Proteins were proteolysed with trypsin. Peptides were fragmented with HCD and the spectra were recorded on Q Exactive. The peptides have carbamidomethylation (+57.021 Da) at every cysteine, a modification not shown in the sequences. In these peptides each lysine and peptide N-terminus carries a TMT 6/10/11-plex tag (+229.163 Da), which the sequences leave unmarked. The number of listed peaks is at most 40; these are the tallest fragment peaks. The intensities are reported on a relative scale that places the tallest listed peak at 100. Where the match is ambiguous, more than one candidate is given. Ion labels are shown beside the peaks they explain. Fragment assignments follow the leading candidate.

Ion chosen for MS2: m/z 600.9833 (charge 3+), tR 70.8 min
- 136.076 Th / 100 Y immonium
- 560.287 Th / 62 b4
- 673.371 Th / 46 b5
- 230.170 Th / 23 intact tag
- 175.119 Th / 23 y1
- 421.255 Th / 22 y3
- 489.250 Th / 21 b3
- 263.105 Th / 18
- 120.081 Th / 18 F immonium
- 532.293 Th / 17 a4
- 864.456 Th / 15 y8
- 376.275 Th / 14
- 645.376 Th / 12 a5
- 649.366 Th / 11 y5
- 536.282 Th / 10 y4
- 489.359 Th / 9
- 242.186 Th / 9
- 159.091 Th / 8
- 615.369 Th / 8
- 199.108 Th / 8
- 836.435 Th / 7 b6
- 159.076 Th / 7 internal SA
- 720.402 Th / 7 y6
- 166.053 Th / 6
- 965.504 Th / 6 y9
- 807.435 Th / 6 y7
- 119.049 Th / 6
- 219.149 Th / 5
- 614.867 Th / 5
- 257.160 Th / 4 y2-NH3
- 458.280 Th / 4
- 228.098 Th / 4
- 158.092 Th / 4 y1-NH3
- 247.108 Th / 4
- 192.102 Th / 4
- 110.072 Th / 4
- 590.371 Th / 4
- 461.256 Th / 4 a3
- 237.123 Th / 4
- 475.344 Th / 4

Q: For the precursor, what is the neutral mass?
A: Take the m/z, subtract 1.00728, multiply what remains by 3, and you get 1799.928 Da.

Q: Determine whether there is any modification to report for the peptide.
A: Nope.

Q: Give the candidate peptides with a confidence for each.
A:
* DGSALYTGSALDFVR: 99%

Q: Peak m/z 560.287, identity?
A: m/z 560.287 is due to b4, that is, the first 4 residues (DGSA), charge 1+.

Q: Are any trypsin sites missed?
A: No site was missed.

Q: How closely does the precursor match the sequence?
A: Error +1.3 ppm vs. calculated m/z 600.9825.